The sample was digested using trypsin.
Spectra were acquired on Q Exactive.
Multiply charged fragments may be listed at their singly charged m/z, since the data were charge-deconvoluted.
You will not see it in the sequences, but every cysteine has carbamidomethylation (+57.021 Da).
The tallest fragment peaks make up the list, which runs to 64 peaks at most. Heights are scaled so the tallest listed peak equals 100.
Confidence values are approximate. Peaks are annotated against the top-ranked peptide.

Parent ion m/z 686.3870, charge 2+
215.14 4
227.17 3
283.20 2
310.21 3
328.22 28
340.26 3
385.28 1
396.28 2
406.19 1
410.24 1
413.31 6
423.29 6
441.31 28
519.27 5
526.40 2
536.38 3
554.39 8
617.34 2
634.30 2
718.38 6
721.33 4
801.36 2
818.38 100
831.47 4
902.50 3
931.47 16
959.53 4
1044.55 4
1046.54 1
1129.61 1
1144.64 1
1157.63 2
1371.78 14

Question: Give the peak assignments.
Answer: y3 +ACR at 406.19, y4 +L at 519.27, y5 +D at 634.30, y6 +S at 721.33, y7 +P at 818.38, y8 +I at 931.47, y9 +L at 1044.55, y10 +I at 1157.63, b2 +TI at 215.14, b3 +I at 328.22, b4 +L at 441.31, b5 +I at 554.39, y7-NH3 at 801.36, b3-H2O at 310.21, b4-H2O at 423.29, b5-H2O at 536.38, a4 at 413.31, a5 at 526.40, int. II at 227.17, int. IIL at 340.26

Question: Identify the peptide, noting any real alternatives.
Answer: TIILIPSDLACR [very strong]